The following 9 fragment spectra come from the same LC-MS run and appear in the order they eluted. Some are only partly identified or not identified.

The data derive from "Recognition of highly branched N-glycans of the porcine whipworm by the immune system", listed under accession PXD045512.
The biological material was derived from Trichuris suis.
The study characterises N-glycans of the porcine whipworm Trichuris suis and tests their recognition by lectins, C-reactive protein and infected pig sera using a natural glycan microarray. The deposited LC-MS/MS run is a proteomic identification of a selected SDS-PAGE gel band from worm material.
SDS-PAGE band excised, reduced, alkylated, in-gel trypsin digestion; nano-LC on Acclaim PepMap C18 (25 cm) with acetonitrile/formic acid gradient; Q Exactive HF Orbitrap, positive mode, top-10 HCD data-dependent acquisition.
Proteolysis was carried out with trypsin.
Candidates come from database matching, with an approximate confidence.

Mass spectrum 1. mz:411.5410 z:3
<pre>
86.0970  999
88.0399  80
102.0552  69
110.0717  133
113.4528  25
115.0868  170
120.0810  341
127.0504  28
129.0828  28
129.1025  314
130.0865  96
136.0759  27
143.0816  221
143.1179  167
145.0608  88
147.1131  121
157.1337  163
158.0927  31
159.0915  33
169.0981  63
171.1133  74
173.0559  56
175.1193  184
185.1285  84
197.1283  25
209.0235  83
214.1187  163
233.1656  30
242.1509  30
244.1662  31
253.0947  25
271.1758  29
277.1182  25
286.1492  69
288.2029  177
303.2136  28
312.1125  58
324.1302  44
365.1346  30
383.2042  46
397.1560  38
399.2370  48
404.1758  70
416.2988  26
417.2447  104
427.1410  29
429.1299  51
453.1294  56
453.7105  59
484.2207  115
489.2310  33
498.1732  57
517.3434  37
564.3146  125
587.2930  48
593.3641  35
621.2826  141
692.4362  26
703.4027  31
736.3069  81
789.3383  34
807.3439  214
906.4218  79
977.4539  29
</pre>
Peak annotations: 147.1131 is y1, 484.2207 is y3, 621.2826 is y4, 736.3069 is y5, 807.3439 is y6, 404.1758 is y6++, 906.4218 is y7, 453.7105 is y7++, 977.4539 is y8, 489.2310 is y8++, 185.1285 is b2, 129.1025 is y1-H2O, 130.0865 is y1-NH3, 789.3383 is y6-H2O, 157.1337 is a2, 115.0868 is AA-CO internal, 143.0816 is AA internal, 143.1179 is AV-CO internal, 171.1133 is AV internal, 214.1187 is AAA internal, 242.1509 is AAV internal, 253.0947 is DH internal, 312.1125 is HC[Propionamide] internal, 324.1302 is ADH internal, 427.1410 is DHC[Propionamide] internal, 498.1732 is ADHC[Propionamide] internal, 86.0970 is imm L/I, 88.0399 is imm D, 110.0717 is imm H, 136.0759 is imm Y
Leading candidate: IAAAVADHC[Propionamide]YK - 0.75

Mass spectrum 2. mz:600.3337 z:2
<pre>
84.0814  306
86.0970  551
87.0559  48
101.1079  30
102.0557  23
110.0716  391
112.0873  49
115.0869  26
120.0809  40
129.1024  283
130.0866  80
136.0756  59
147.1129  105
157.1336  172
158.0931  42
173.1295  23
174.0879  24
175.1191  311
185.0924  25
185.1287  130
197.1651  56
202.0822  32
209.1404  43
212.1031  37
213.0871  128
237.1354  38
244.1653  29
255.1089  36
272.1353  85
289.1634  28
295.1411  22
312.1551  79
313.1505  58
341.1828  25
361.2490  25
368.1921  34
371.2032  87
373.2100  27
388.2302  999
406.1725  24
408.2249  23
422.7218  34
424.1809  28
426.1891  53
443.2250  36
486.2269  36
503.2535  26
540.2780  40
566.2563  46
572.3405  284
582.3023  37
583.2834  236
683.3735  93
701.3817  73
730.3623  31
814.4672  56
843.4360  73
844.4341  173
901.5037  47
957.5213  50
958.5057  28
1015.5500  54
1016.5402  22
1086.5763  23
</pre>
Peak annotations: 147.1129 is y1, 361.2490 is y3, 572.3405 is y5, 701.3817 is y6, 814.4672 is y7, 901.5037 is y8, 1015.5500 is y9, 1086.5763 is y10, 185.1287 is b2, 129.1024 is y1-H2O, 130.0866 is y1-NH3, 683.3735 is y6-H2O, 368.1921 is b4-H2O, 157.1336 is a2, 295.1411 is PNT-H2O internal, 313.1505 is PNT internal, 84.0814 is imm K-NH3, 86.0970 is imm L/I, 87.0559 is imm N, 101.1079 is imm K
Leading candidate: LANSIQ[Deamidated]PNTIK - 0.99
Cleavages seen: 8 of 10
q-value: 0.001

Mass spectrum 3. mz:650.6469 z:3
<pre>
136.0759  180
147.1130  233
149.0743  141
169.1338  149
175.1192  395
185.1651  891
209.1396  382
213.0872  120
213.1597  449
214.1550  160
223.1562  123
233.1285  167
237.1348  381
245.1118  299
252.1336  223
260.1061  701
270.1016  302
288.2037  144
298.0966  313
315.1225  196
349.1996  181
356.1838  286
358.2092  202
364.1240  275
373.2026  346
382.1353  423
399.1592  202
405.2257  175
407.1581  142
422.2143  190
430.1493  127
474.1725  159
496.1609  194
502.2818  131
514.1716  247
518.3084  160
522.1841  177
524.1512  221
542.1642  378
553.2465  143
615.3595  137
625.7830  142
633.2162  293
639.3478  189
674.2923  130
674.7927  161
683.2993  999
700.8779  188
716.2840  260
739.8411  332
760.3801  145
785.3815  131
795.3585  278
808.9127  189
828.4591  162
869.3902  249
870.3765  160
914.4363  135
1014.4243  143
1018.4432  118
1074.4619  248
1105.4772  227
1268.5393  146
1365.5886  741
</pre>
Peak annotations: 147.1130 is y1, 358.2092 is y4, 639.3478 is y7, 760.3801 is b6
Leading candidate: FLRDNNFEESGPPSPGGK selected as M+2 - 0.45

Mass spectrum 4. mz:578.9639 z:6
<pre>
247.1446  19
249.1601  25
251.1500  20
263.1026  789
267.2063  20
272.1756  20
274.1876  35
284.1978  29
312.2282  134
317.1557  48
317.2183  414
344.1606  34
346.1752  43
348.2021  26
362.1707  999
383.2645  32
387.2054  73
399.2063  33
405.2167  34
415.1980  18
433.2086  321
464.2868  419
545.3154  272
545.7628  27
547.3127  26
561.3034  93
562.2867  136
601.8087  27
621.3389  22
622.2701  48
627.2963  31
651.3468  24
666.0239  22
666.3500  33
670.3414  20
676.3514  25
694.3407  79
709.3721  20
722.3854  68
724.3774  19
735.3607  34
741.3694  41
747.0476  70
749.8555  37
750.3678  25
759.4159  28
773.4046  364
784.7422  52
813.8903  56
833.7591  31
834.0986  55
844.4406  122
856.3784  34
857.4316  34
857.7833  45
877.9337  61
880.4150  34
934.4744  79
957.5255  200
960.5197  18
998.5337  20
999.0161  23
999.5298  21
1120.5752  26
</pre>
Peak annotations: 274.1876 is y2, 621.3389 is y5, 722.3854 is y6, 934.4744 is y8, 749.8555 is y12++, 813.8903 is y13++, 877.9337 is y14++, 998.5337 is y16++, 666.0239 is y16+++, 747.0476 is y18+++, 784.7422 is y19+++, 833.7591 is y20+++, 348.2021 is b3, 735.3607 is b7, 857.4316 is b15++, 880.4150 is b8-H2O, 834.0986 is y20+++ isotope
Leading candidate: LPHLGC[Carbamidomethyl]GYAFINEKLKQC[Carbamidomethyl]FTRPDTPSYVR selected as M+1 - 0.85; alternatively LPHLGC[Carbamidomethyl]GYAFIN[Deamidated]EKLKQC[Carbamidomethyl]FTRPDTPSYVR - 0.05
The extra dalton could be deamidation or an isotope peak.
Cleavages seen: 13 of 28
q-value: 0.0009

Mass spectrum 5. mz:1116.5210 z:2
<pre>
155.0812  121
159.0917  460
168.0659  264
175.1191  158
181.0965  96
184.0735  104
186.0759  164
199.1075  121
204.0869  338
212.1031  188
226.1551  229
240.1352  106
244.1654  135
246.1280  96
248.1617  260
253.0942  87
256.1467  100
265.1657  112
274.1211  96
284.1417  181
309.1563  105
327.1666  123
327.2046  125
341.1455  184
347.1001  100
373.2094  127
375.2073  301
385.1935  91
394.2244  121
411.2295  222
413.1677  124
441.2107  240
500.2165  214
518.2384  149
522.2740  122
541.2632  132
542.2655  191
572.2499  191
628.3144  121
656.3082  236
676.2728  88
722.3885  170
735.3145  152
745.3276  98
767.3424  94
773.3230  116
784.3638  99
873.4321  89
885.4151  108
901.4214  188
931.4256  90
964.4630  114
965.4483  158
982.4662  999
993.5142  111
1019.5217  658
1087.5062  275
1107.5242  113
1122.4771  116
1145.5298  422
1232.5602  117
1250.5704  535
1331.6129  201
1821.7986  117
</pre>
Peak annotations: 248.1617 is y2, 411.2295 is y3, 542.2655 is y4, 656.3082 is y5, 784.3638 is y6, 885.4151 is y7, 982.4662 is y8, 1145.5298 is y9, 1331.6129 is y10, 226.1551 is b2, 628.3144 is b5, 901.4214 is b7, 1087.5062 is b8, 1250.5704 is b9, 1821.7986 is b14, 767.3424 is y6-NH3, 964.4630 is y8-H2O, 965.4483 is y8-NH3, 394.2244 is b3-H2O, 1232.5602 is b9-H2O, 873.4321 is a7, 1107.5242 is precursor-H2O++, 181.0965 is PT-H2O internal, 199.1075 is PT internal, 246.1280 is C[Carbamidomethyl]L-CO internal, 256.1467 is PW-CO internal, 274.1211 is C[Carbamidomethyl]L internal, 284.1417 is PW internal, 309.1563 is PTQ-H2O internal, 327.1666 is PTQ internal, 441.2107 is PTQN internal, 500.2165 is PWTD internal, 572.2499 is PTQNM internal, 735.3145 is PTQNMY internal, 159.0917 is imm W
Leading candidate: KPWTDC[Carbamidomethyl]LWYPTQNMYTK - 0.99
Cleavages seen: 11 of 16
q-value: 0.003

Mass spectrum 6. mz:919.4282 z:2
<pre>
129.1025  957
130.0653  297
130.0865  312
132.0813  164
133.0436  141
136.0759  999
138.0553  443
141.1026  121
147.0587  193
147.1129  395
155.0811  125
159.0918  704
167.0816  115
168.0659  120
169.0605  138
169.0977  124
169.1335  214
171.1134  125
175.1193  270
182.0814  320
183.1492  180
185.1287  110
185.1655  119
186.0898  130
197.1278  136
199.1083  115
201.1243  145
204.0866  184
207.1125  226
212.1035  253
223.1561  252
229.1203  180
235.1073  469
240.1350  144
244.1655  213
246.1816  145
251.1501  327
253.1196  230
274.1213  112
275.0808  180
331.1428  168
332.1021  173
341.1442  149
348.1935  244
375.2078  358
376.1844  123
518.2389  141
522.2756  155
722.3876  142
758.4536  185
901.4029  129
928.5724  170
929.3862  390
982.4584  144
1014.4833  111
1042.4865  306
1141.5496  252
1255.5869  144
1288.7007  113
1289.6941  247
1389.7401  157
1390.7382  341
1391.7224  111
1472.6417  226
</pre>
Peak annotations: 182.0814 is y1, 253.1196 is y2, 229.1203 is b2, 376.1844 is b3, 929.3862 is b8, 1042.4865 is b9, 1141.5496 is b10, 1255.5869 is b11, 1472.6417 is b13, 235.1073 is y2-H2O, 201.1243 is a2, 348.1935 is a3, 901.4029 is a8, 1014.4833 is a9, 331.1428 is C[Carbamidomethyl]GL internal, 332.1021 is NC[Carbamidomethyl]G internal, 133.0436 is imm C(cam), 136.0759 is imm Y
Leading candidate: LDFASEEHIVNC[Carbamidomethyl]GLAY - 0.99
Cleavages seen: 9 of 15
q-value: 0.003

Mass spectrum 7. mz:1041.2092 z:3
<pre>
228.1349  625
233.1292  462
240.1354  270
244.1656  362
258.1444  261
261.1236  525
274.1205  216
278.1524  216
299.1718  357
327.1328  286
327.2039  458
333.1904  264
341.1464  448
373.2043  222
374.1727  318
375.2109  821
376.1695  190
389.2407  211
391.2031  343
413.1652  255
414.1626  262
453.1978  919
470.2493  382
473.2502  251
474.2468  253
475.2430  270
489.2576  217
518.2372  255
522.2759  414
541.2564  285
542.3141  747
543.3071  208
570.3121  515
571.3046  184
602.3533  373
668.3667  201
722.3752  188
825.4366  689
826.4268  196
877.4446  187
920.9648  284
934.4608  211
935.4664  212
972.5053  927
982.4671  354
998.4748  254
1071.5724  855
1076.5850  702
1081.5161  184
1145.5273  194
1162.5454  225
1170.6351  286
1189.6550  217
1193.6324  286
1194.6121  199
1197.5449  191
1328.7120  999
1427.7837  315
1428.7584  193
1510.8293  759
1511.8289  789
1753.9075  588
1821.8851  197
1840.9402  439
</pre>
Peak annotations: 333.1904 is y3, 470.2493 is y4, 825.4366 is y8, 972.5053 is y9, 1071.5724 is y10, 1170.6351 is y11, 1328.7120 is y13, 1427.7837 is y14, 1753.9075 is y17, 1840.9402 is y18, 920.9648 is y18++, 228.1349 is b3, 327.2039 is b4, 240.1354 is VGT-H2O internal, 258.1444 is VGT internal, 299.1718 is VAQ internal, 327.1328 is PND internal, 414.1626 is SPND internal
Leading candidate: GVAVAQAALQESGVSPNDVGTVVFGNAIHSAR - 0.90
Cleavages seen: 12 of 31
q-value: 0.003

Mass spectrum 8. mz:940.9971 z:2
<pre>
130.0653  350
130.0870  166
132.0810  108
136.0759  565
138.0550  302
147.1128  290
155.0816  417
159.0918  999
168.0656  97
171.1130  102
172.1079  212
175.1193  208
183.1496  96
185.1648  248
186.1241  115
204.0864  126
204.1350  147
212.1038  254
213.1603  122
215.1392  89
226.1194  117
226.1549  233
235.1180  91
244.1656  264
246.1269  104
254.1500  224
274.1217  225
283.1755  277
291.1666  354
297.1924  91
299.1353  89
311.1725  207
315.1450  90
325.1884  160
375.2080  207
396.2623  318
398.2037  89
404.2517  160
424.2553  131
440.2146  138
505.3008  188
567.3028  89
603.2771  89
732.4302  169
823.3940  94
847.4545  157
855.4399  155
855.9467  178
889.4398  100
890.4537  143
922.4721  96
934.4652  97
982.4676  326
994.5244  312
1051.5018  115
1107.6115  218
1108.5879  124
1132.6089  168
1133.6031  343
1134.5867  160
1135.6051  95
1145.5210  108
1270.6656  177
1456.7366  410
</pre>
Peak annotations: 147.1128 is y1, 204.1350 is y2, 291.1666 is y3, 404.2517 is y4, 505.3008 is y5, 732.4302 is y7, 847.4545 is y8, 994.5244 is y9, 1107.6115 is y10, 1270.6656 is y11, 1456.7366 is y13, 855.4399 is y16++, 171.1130 is b2, 325.1884 is b4, 424.2553 is b5, 130.0870 is y1-NH3, 186.1241 is y2-H2O, 297.1924 is a4, 396.2623 is a5, 212.1038 is GPG internal, 254.1500 is PGV internal, 311.1725 is GPGV internal, 440.2146 is PGVGE internal, 603.2771 is PGVGEY internal, 136.0759 is imm Y, 855.9467 is y16++ isotope
Leading candidate: LGPGVGEYLFDNLTLSGK selected as M+1 - 0.99
Cleavages seen: 13 of 17
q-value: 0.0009

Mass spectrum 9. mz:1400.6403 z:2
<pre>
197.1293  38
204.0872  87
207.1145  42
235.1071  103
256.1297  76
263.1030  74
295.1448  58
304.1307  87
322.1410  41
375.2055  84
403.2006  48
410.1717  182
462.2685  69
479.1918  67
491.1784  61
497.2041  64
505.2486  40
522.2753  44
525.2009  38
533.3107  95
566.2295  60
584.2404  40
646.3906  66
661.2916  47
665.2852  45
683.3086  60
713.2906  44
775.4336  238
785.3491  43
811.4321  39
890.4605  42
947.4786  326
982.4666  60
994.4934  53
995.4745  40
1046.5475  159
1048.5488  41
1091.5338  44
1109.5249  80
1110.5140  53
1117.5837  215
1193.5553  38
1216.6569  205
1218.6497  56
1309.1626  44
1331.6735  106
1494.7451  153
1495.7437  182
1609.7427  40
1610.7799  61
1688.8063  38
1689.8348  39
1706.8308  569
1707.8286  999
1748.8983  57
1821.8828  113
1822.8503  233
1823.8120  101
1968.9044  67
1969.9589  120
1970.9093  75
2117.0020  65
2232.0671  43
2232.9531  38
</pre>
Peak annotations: 462.2685 is y4, 533.3107 is y5, 646.3906 is y6, 775.4336 is y7, 890.4605 is y8, 947.4786 is y9, 1046.5475 is y10, 1117.5837 is y11, 1216.6569 is y12, 1331.6735 is y13, 1494.7451 is y14, 1609.7427 is y15, 1706.8308 is y16, 1821.8828 is y17, 1968.9044 is y18, 683.3086 is b6, 1688.8063 is y16-H2O, 256.1297 is b3-H2O, 403.2006 is b4-H2O, 665.2852 is b6-H2O, 207.1145 is SF-CO internal, 235.1071 is SF internal, 263.1030 is FD internal, 295.1448 is FF internal, 304.1307 is SSF-H2O internal, 322.1410 is SSF internal, 410.1717 is FFD internal, 491.1784 is DPDY internal, 497.2041 is SFFD internal, 525.2009 is DFFD internal, 1495.7437 is y14 isotope, 1707.8286 is y16 isotope
Leading candidate: VSSFFDFFDPDYDVAVGDEIASTVR selected as M+2 - 0.99
Cleavages seen: 16 of 24
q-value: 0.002